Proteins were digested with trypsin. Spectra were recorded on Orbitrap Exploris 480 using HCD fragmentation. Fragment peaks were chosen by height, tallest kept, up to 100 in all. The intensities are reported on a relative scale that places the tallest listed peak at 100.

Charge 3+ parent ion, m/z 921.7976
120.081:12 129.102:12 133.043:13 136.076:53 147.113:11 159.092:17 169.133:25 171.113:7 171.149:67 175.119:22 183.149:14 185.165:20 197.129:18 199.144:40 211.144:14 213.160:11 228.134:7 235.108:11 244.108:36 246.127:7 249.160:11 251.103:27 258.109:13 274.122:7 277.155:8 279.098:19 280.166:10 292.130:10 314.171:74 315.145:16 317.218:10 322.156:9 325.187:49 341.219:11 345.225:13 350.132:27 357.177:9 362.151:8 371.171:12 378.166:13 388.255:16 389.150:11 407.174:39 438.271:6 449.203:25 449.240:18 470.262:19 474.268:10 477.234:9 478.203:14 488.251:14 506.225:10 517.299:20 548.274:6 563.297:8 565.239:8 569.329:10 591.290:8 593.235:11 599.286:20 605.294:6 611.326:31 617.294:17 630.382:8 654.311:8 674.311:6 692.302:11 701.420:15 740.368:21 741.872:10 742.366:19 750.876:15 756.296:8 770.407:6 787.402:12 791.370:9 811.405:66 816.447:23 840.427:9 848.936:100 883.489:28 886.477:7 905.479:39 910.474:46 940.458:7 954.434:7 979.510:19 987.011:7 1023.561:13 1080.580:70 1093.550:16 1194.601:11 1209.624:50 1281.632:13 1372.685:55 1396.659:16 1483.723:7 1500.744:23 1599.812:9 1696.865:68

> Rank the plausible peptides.
VVDYAGWYLPVQYEGLVAEHEAVR 99%

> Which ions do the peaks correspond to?
136.076: immonium Y, 159.092: immonium W, 169.133: int PV-CO, 171.113: int GL, 171.149: a2, 175.119: y1, 183.149: int LP-CO, 197.129: int PV, 199.144: b2, 211.144: int LP, 228.134: int VQ, 235.108: int YA, 244.108: int GW, 249.160: int YL-CO, 251.103: int DY-CO, 277.155: int YL, 279.098: int DY, 292.130: int QY, 314.171: b3, 315.145: int AGW, 325.187: int PVQ, 345.225: y3, 350.132: int DYA, 378.166: int VDY, 407.174: int GWY, 438.271: int LPVQ, 449.203: int VDYA, 449.240: a4, 474.268: y4, 477.234: b4, 488.251: int PVQY, 548.274: b5, 605.294: b6, 611.326: y5, 617.294: int PVQYE, 674.311: int PVQYEG, 740.368: y6, 741.872: y13-H2O 2+, 742.366: y13-NH3 2+, 750.876: y13 2+, 791.370: b7, 811.405: y7, 840.427: y15-NH3 2+, 848.936: y15 2+, 905.479: y16 2+, 910.474: y8, 954.434: b8, 987.011: y17 2+, 1023.561: y9, 1080.580: y10, 1209.624: y11, 1372.685: y12, 1483.723: y13-NH3, 1500.744: y13, 1599.812: y14, 1696.865: y15
Probable second peptide in the scan: VIQEVSNLPLC(+57.02)LDSTNYDAIEAGLK, charge 3, m/z 921.47; its peaks: 147.113: y1, 213.160: b2, 317.218: y3, 341.219: b3, 388.255: y4, 470.262: b4, 517.299: y5, 569.329: b5, 630.382: y6, 701.420: y7, 770.407: b7, 816.447: y8, 883.489: b8, 979.510: y9, 1093.550: y10, 1194.601: y11, 1281.632: y12, 1396.659: y13